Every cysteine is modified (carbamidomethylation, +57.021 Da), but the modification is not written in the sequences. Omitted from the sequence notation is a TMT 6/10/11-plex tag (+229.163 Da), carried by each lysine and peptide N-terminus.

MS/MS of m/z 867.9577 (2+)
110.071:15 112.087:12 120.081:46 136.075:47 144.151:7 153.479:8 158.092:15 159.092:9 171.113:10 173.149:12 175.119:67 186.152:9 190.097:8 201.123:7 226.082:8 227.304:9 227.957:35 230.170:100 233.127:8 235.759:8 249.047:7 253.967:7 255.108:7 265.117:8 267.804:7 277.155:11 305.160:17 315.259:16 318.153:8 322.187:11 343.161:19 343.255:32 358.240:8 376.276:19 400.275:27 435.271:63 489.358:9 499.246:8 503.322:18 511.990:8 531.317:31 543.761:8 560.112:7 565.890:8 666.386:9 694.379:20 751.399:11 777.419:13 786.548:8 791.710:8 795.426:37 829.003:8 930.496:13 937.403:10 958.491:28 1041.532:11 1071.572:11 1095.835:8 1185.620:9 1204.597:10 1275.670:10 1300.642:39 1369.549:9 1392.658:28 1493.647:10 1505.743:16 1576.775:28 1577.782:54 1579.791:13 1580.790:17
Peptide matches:
* LGMYTYLNDLFR (99%)
Elemental formula: C78[13C]4H124N17[15N]O21S
Bond coverage: 11 of 11
Precursor neutral mass: 1733.901 Da
Labelled peaks: 175.119 [y(1)] | 322.187 [y(2)] | 435.271 [y(3)] | 777.419 [y(6)] | 1041.532 [y(8)] | 1204.597 [y(9)] | 1392.658 [y(11)] | 343.255 [b(1)] | 400.275 [b(2)] | 531.317 [b(3)] | 694.379 [b(4)] | 795.426 [b(5)] | 958.491 [b(6)] | 1071.572 [b(7)] | 1185.620 [b(8)] | 1300.642 [b(9)] | 158.092 [y(1)-NH3] | 305.160 [y(2)-NH3] | 315.259 [a(1)] | 503.322 [a(3)] | 666.386 [a(4)] | 930.496 [a(6)] | 265.117 [YT internal] | 277.155 [YL internal] | 343.161 [LND internal] | 112.087 [immonium R-NH3] | 120.081 [immonium F] | 136.075 [immonium Y] | 230.170 [whole tag]

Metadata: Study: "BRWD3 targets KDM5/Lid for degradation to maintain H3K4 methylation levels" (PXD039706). The sample comes from Drosophila melanogaster. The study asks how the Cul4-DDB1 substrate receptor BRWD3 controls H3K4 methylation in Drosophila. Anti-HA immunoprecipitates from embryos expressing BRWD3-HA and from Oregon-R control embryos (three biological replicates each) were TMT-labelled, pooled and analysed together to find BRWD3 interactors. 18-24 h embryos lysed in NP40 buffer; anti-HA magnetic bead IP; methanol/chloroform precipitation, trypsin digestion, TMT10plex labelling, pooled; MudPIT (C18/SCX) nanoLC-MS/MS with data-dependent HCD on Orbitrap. Recorded for this sample: material: embryos; time: 18-24 h after egg laying; extract: anti-HA immunoprecipitation; mixed conditions: BRWD3-HA IP and Oregon-R control IP, 3 replicates each. The digesting enzyme was trypsin. Measured on Orbitrap Fusion (HCD).